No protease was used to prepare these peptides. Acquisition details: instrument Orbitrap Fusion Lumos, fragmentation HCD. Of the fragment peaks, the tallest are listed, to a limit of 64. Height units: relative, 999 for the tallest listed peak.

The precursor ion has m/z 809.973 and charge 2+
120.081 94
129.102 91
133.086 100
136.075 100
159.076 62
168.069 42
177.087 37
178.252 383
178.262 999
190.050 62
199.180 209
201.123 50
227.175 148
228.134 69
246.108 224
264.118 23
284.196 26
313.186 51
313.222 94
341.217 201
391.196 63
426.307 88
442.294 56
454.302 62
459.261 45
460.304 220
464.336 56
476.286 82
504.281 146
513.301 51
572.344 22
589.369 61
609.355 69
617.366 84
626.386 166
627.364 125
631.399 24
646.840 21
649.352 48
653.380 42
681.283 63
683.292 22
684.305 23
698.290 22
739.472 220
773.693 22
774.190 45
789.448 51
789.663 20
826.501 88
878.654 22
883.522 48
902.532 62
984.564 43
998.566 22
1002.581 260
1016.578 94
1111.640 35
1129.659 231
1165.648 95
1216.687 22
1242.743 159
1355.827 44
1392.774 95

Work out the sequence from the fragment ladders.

The neutral mass calculated from the precursor m/z 809.973 and charge 2+ is 1617.931 Da.

Series: y; read from: C-terminus; start: water plus a proton (19.018):
y2 177.087: +158.069 = a gap that could be A + S, or G + T
y3 264.118: +87.031 = S
y 1002.581: +738.463 = a gap, left open
y 1165.648: +163.067 = Y
y 1392.774: +227.126 = a gap that could be A + R, or L/I + N, or Q + V
Interval from the last y ion to the full peptide (MH+): 226.16 = perhaps L/I + L/I

Series: b; read from: N-terminus; start: a proton (1.007):
b2 227.175: +226.168 = perhaps L/I + L/I
b3 284.196: +57.021 = G
b4 341.217: +57.021 = G
b5 454.302: +113.085 = L/I
b6 617.366: +163.064 = Y
b 1016.578: +399.212 = a gap, left open
b 1129.659: +113.081 = L/I
b 1242.743: +113.084 = L/I
b 1355.827: +113.084 = L/I
From the final b ion to the whole peptide (MH+ minus water): 245.10 = a gap that could be M + N

Combined: [226.168 Da]GGLY[399.212 Da]LLLS[158.069 Da]. These steps give only the mass of each gap. Mass does not tell L from I, so L stands for either.

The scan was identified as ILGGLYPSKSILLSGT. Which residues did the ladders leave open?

The gap of 226.168 is IL, calculated 226.168.
The gap of 399.212 is PSKS, calculated 399.212.
The gap of 158.069 is GT, calculated 158.069.
Calculated mass 1617.934 Da; observed 1617.931 Da.

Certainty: confident
Peak annotations:
1002.581 y10
1129.659 b11
246.108 y3-H2O
199.180 a2
341.217 b4
626.386 PSKSIL internal
1242.743 b12
227.175 b2
136.075 Imm-Y
1392.774 y14
1165.648 y11
1016.578 b10
313.222 a4
426.307 a5
617.366 b6
228.134 LGG internal
391.196 GGLY internal
454.302 b5
159.076 y2-H2O
589.369 a6
513.301 PSKSI internal
313.186 PSK internal
1355.827 b13
984.564 y10-H2O
177.087 y2
1111.640 b11-H2O
284.196 b3
264.118 y3
998.566 b10-H2O